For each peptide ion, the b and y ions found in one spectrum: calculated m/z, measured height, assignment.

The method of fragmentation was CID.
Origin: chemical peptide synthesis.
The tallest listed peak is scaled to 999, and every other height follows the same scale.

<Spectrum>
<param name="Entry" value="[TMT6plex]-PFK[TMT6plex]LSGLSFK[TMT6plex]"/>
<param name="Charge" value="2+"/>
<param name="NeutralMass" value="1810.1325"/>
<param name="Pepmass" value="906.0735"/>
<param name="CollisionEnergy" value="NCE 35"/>
<masses>376.276 434.260 474.291 490.803 516.336 523.344 544.847 601.389 610.376 644.905 669.431 718.439 723.460 742.966 780.482 831.549 867.514 944.633 980.598 1031.665 1088.687 1201.771 1288.803 1337.856 1435.871 1484.924</masses>
<heights>729 20 80 150 60 410 50 150 869 160 130 220 160 20 529 849 999 569 649 340 220 629 270 270 340 100</heights>
<ann>"y1" "y6++" "b2" "y7++" "b5++" "y2" "b6++" "b7++" "y3" "b8++" "y8++" "b9++" "y4" "y9++" "y5" "b3" "y6" "b4" "y7" "b5" "b6" "b7" "b8" "y8" "b9" "y9"</ann>
</Spectrum>

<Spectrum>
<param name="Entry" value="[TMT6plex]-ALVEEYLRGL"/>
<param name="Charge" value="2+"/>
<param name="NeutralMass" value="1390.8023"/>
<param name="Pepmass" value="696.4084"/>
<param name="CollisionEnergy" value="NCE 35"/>
<masses>301.207 311.190 345.224 375.711 414.291 440.232 458.309 489.766 513.360 546.308 602.350 621.372 630.861 642.402 750.414 771.445 879.457 934.508 978.525 1047.592 1091.609</masses>
<heights>210 20 60 30 250 20 50 110 250 80 829 589 999 420 230 460 260 320 240 140 190</heights>
<ann>"b1" "y5++" "y3" "y6++" "b2" "y7++" "y4" "y8++" "b3" "y9++" "b8++" "y5" "b9++" "b4" "y6" "b5" "y7" "b6" "y8" "b7" "y9"</ann>
</Spectrum>

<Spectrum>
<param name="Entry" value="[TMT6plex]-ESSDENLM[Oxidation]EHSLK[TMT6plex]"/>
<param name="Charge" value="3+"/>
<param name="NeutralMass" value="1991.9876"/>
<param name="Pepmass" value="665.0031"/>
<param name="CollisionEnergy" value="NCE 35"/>
<masses>357.229 376.276 489.360 495.268 551.810 576.392 608.831 648.304 709.309 713.451 752.825 777.346 809.367 817.898 842.493 891.389 1004.473 1151.509 1216.656 1280.551</masses>
<heights>266 400 533 67 67 999 200 333 400 333 400 266 67 67 200 333 266 67 133 133</heights>
<ann>"y4++" "y1" "y2" "y6++" "y7++" "y3" "y8++" "b4" "b10++" "y4" "b11++" "b5" "b12++" "y12++" "y5" "b6" "b7" "b8" "y8" "b9"</ann>
</Spectrum>

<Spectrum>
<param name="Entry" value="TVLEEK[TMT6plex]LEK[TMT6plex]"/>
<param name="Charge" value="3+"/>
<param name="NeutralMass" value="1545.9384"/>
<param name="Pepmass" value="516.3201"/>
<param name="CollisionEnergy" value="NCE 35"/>
<masses>201.123 314.207 376.276 443.250 465.279 488.334 505.318 521.821 552.855 572.293 586.342 617.376 618.402 673.918</masses>
<heights>59 59 588 176 646 999 764 118 176 176 470 353 470 881</heights>
<ann>"b2" "b3" "y1" "b4" "b6++" "y4++" "y2" "b7++" "y5++" "b5" "b8++" "y6++" "y3" "y7++"</ann>
</Spectrum>

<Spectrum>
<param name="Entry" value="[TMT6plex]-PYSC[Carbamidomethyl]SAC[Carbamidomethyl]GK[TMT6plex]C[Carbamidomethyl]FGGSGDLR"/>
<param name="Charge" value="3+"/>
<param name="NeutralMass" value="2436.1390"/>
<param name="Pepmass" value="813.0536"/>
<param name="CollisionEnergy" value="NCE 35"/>
<masses>288.203 490.286 661.326 691.856 735.368 771.871 888.917 895.418 917.428 930.921 968.425 974.437 989.455 1055.449 1055.969 1075.479 1132.021</masses>
<heights>120 10 10 10 40 20 30 10 20 10 10 20 20 10 10 999 20</heights>
<ann>"y2" "b2" "y7" "y11++" "b9++" "y12++" "b11++" "b6" "b12++" "y15++" "y9" "y16++" "b14++" "b7" "y17++" "b16++" "b17++"</ann>
</Spectrum>